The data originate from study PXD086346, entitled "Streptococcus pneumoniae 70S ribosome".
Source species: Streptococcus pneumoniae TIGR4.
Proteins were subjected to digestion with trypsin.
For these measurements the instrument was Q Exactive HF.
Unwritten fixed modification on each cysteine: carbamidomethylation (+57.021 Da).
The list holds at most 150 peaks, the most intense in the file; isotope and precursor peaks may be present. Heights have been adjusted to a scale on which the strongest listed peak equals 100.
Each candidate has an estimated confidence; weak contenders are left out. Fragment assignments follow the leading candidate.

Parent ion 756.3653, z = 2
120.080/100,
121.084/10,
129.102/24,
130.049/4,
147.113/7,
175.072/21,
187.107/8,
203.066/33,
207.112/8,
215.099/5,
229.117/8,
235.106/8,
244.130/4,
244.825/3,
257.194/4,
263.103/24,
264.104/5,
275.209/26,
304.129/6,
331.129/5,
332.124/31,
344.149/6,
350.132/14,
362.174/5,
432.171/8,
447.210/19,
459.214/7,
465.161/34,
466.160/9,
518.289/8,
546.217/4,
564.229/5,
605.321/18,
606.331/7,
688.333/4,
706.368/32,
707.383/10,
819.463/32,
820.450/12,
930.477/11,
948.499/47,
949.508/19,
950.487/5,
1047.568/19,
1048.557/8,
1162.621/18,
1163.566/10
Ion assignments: 120.080 is imm F, 121.084 is imm F 13C, 129.102 is y1-H2O, 147.113 is y1, 175.072 is a2, 203.066 is b2, 207.112 is int SF-CO, 229.117 is int VE, 235.106 is int SF, 244.130 is int DK, 263.103 is int FD, 264.104 is int FD 13C, 275.209 is y2, 332.124 is b3-H2O, 350.132 is b3, 465.161 is b4, 466.160 is b4 13C, 518.289 is y5, 546.217 is b5-H2O, 564.229 is b5, 605.321 is y6, 706.368 is y7, 819.463 is y8, 930.477 is y9-H2O, 948.499 is y9, 949.508 is y9 13C, 1047.568 is y10
Top hit: DSFDVELTSAGDKK
Conf.: near certain, 99%
Modifications: none
Molecular formula: C64H102N16O26
Theoretical neutral mass: 1510.7151 Da
Precursor error: +0.6 ppm
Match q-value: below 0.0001
Protein's organism: Streptococcus pneumoniae
Residues whose order the peaks leave open: D1-S2, A10-D12